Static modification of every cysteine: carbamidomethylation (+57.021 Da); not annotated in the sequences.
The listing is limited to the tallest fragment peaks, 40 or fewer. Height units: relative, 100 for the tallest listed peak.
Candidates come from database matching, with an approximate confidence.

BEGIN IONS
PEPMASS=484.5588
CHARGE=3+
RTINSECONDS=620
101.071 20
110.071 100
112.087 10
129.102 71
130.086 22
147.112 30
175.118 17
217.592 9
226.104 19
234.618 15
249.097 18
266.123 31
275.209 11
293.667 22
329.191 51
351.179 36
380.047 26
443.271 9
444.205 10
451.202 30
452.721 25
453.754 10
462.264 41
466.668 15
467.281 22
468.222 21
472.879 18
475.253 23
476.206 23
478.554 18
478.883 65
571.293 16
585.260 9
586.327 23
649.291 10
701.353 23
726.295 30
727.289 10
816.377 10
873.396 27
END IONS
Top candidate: HQQGQGDDSSHKK 0.99
Calculated monoisotopic mass: 1450.6549 Da
Precursor mass error: -0.2 ppm
Protein match: Dual specificity tyrosine-phosphorylation-regulated kinase 1A (DYRK1A, Q13627)
Organism: Homo sapiens
Observed mass: 1450.655 Da
Residues the ladder does not order: H1-Q2, Q3-G4, S9-H11
Peak labels: 110.071 (immonium H), 129.102 (y(1)-H2O), 478.883 (parent-NH3³⁺), 351.179 (y(6)²⁺), 266.123 (b(2)), 147.112 (y(1)), 451.202 (b(4)), 873.396 (y(8)), 701.353 (y(6)), 586.327 (y(5)), 293.667 (y(5)²⁺), 130.086 (y(1)-NH3), 101.071 (immonium Q), 226.104 (b(4)²⁺), 478.554 (parent-H2O³⁺), 249.097 (b(2)-NH3), 275.209 (y(2)), 816.377 (y(7)), 649.291 (y(12)-NH3²⁺), 585.260 (y(11)-NH3²⁺), 217.592 (b(4)-NH3²⁺)

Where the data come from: Sample species: Homo sapiens. Recorded for this sample: material: primary fallopian tube epithelial cells. Digest: trypsin. Fragmentation was carried out by HCD.